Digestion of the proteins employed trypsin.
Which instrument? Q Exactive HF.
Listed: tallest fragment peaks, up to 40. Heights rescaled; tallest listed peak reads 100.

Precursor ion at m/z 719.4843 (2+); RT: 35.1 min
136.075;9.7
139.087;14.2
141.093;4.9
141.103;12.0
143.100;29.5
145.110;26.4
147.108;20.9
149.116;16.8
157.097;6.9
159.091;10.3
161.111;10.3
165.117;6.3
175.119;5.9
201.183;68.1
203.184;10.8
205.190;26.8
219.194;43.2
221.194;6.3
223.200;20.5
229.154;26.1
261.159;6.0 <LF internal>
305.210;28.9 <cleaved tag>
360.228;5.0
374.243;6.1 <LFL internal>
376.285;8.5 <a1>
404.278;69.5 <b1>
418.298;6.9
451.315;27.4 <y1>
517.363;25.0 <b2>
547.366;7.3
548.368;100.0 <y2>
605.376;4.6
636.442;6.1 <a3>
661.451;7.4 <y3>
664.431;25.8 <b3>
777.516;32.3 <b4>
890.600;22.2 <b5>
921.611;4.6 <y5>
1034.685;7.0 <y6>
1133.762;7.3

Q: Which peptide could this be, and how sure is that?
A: [iTRAQ8plex]-VLFLIPK[iTRAQ8plex]
Match confidence: 99%

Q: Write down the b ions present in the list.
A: b1, b2, b3, b4 and b5.

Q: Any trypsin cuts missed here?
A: The peptide contains none.